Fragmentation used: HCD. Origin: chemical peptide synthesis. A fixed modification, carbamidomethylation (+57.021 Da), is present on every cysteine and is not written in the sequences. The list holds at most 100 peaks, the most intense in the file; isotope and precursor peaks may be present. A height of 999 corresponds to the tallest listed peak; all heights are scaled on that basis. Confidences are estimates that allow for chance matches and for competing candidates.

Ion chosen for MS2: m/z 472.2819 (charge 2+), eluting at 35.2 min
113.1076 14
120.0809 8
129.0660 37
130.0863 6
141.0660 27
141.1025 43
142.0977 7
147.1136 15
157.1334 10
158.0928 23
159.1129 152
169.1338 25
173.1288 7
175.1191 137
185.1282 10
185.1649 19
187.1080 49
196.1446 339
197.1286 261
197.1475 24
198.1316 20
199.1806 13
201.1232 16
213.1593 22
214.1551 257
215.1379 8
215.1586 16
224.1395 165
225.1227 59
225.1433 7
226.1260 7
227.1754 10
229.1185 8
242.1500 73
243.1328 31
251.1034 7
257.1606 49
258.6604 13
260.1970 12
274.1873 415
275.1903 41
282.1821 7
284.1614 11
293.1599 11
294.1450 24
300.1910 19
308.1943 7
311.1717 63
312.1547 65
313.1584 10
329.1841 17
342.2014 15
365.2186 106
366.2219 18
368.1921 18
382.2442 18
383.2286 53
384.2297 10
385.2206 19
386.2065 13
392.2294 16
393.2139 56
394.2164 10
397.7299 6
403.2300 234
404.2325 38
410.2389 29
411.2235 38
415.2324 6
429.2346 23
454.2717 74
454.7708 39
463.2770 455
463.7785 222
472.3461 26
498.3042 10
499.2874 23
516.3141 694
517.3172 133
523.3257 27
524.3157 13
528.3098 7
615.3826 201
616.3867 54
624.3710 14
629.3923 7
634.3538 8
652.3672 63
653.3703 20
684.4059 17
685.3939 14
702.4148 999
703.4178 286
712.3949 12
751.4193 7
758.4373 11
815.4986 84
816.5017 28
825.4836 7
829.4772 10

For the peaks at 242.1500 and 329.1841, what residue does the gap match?
Difference 87.0341, in line with serine (S) (residue mass 87.0320).

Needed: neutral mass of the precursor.
It is 942.549 Da, since (m/z − 1.00728) × 2 gives that value.

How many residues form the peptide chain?
It has 8 residues.

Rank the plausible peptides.
#1 QLSVLEVR [99%]

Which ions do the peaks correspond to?
158.0928 [y1-NH3+] | 159.1129 [internal SV-CO] | 173.1288 [internal LS-CO] | 175.1191 [y1+] | 185.1649 [internal VL-CO] | 187.1080 [internal SV] | 201.1232 [internal LS] | 213.1593 [internal VL] | 214.1551 [a2+] | 215.1379 [internal LE-CO] | 215.1586 [a2+ M+1] | 224.1395 [b2-H2O+] | 225.1227 [b2-NH3+] | 225.1433 [b2-H2O+ M+1] | 226.1260 [b2-NH3+ M+1] | 229.1185 [internal EV] | 242.1500 [b2+] | 243.1328 [internal LE] | 257.1606 [y2-NH3+] | 258.6604 [y4++] | 274.1873 [y2+] | 275.1903 [y2+ M+1] | 282.1821 [internal LSV-H2O] | 300.1910 [internal LSV] | 308.1943 [y5++] | 311.1717 [b3-H2O+] | 312.1547 [b3-NH3+] | 313.1584 [b3-NH3+ M+1] | 329.1841 [b3+] | 342.2014 [internal VLE] | 385.2206 [y3-H2O+] | 386.2065 [y3-NH3+] | 403.2300 [y3+] | 404.2325 [y3+ M+1] | 410.2389 [b4-H2O+] | 411.2235 [b4-NH3+] | 429.2346 [internal SVLE] | 463.2770 [prec-H2O++] | 463.7785 [prec-H2O++ M+1] | 498.3042 [y4-H2O+] | 499.2874 [y4-NH3+] | 516.3141 [y4+] | 517.3172 [y4+ M+1] | 523.3257 [b5-H2O+] | 615.3826 [y5+] | 616.3867 [y5+ M+1] | 652.3672 [b6-H2O+] | 653.3703 [b6-H2O+ M+1] | 684.4059 [y6-H2O+] | 685.3939 [y6-NH3+] | 702.4148 [y6+] | 703.4178 [y6+ M+1] | 815.4986 [y7+] | 816.5017 [y7+ M+1]

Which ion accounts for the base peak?
It is y6+ at m/z 702.4148: the last 6 residues (SVLEVR), charge 1+.

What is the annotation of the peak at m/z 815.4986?
m/z 815.4986 corresponds to y7+, i.e. the last 7 residues (LSVLEVR), charge 1+.

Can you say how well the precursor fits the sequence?
The theoretical value, m/z 472.2822, yields a relative error of -0.6 ppm.

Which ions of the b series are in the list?
b2 and b3.